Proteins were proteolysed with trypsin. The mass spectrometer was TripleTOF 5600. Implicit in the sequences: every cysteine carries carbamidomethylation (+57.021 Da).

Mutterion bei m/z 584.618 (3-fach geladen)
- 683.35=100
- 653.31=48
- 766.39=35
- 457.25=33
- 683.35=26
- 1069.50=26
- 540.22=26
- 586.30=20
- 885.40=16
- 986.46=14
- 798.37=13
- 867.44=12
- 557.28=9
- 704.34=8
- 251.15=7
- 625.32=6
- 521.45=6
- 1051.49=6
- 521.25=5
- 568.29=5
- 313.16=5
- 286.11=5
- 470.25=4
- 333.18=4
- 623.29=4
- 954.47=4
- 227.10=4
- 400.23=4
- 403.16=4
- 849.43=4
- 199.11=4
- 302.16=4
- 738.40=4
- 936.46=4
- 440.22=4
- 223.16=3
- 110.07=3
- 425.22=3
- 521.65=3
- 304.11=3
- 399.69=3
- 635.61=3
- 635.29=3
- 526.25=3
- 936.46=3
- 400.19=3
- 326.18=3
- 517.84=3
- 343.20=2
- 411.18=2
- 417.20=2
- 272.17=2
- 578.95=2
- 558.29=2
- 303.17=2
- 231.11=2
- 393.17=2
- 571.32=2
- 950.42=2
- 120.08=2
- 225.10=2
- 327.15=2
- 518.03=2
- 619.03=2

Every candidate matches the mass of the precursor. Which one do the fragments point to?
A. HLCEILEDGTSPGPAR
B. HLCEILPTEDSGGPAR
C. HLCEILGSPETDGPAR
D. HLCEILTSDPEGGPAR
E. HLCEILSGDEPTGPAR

Final answer: D, HLCEILTSDPEGGPAR.

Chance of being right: 99%
Marked peaks: 343.20 -> y3 | 400.23 -> y4 | 457.25 -> y5 | 586.30 -> y6 | 683.35 -> y7 | 798.37 -> y8 | 399.69 -> y8^2 | 885.40 -> y9 | 986.46 -> y10 | 251.15 -> b2 | 411.18 -> b3 | 540.22 -> b4 | 653.31 -> b5 | 766.39 -> b6 | 867.44 -> b7 | 954.47 -> b8 | 1069.50 -> b9 | 326.18 -> y3-17 | 440.22 -> y5-17 | 568.29 -> y6-18 | 393.17 -> b3-18 | 635.29 -> b5-18 | 849.43 -> b7-18 | 425.22 -> b7-18^2 | 936.46 -> b8-18 | 1051.49 -> b9-18 | 526.25 -> b9-18^2 | 223.16 -> a2 | 738.40 -> a6 | 578.95 -> precursor-17^3 | 199.11 -> internal PE-28 | 227.10 -> internal PE | 286.11 -> internal TSD-18 | 304.11 -> internal TSD | 417.20 -> internal LTSD | 110.07 -> immonium H